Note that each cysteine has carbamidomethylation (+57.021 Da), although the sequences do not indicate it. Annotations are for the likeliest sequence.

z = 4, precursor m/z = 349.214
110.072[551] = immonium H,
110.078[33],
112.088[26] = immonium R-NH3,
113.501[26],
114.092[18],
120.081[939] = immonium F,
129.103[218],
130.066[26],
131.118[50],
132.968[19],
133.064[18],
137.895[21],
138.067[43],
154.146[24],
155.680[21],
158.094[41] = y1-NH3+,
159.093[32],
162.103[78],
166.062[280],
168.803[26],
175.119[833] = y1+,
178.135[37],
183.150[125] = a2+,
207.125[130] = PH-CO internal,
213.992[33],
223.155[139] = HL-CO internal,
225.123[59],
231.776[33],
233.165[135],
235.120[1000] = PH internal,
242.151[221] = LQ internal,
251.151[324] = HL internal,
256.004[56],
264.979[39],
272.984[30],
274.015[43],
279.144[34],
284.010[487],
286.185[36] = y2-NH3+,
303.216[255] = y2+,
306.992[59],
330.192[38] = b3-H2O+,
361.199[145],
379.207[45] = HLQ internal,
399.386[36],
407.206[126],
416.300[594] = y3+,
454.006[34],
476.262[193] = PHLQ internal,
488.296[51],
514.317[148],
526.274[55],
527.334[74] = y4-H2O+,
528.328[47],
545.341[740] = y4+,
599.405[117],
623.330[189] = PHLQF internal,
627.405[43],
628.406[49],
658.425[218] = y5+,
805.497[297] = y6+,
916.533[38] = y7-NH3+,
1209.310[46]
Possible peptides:
* LPHLQFLELKR (99%)
Modifications: none
Molecular formula: C66H108N18O15
Theoretical neutral mass: 1392.8242 Da
Bond coverage: 6 of 10
Species: Homo sapiens
Stretches of unproven order: L1-Q5

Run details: Sample species: Homo sapiens. The protein sample was treated with trypsin for digestion. Fragmentation was carried out by HCD.